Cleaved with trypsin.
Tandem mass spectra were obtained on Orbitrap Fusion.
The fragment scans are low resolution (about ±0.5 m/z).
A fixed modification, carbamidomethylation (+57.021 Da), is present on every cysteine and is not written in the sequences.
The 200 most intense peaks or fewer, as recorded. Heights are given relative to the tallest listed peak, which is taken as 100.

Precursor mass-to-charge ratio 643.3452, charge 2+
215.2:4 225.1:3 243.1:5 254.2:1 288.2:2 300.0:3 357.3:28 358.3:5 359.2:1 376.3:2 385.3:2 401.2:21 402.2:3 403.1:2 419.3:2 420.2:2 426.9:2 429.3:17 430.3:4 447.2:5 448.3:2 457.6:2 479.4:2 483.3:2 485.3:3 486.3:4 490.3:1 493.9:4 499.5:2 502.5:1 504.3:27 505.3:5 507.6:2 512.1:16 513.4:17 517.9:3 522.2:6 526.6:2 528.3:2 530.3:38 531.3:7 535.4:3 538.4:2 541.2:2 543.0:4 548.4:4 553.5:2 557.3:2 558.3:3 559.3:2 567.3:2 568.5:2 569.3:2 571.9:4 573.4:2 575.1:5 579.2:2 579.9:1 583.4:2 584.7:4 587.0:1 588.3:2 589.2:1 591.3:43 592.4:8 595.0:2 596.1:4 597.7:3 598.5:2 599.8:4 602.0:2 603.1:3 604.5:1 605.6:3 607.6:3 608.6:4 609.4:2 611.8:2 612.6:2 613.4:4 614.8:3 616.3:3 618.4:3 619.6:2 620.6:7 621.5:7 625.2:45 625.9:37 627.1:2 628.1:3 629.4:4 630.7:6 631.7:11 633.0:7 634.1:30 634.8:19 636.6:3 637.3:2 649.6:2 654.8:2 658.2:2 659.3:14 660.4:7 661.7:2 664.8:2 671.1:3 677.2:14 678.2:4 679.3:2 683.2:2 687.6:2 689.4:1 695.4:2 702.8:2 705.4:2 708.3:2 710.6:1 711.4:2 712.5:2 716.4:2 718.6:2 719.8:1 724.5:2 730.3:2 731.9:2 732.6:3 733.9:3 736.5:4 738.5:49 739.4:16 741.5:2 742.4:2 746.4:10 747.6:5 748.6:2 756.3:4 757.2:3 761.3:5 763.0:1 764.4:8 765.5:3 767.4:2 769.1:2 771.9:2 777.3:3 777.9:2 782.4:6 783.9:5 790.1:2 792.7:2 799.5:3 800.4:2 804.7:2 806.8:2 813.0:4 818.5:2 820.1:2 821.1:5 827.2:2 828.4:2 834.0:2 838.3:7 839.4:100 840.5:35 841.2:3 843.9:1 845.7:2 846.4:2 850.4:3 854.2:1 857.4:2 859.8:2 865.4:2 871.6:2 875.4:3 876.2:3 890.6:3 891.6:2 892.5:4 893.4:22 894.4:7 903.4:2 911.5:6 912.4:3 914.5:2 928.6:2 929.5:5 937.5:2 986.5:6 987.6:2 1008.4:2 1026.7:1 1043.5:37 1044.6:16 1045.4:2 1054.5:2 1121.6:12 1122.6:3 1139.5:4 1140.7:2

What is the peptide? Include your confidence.
ELGFTFSFPIK (99%)

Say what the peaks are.
215.2 (a2), 225.1 (b2-H2O), 243.1 (b2), 357.3 (y3), 358.3 (y3 13C), 429.3 (b4-H2O), 430.3 (b4-H2O 13C), 447.2 (b4), 448.3 (b4 13C), 486.3 (y4-H2O), 504.3 (y4), 505.3 (y4 13C), 513.4 (y9-H2O++), 530.3 (b5-H2O), 531.3 (b5-H2O 13C), 573.4 (y5-H2O), 591.3 (y5), 592.4 (y5 13C), 738.5 (y6), 739.4 (y6 13C), 764.4 (b7-H2O), 765.5 (b7-H2O 13C), 782.4 (b7), 839.4 (y7), 840.5 (y7 13C), 911.5 (b8-H2O), 912.4 (b8-H2O 13C), 929.5 (b8), 986.5 (y8), 987.6 (y8 13C), 1043.5 (y9), 1044.6 (y9 13C), 1121.6 (b10-H2O), 1122.6 (b10-H2O 13C)

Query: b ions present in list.
b2, b4, b7 and b8.

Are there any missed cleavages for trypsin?
No missed cleavages.

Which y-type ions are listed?
y3, y4, y5, y6, y7, y8 and y9.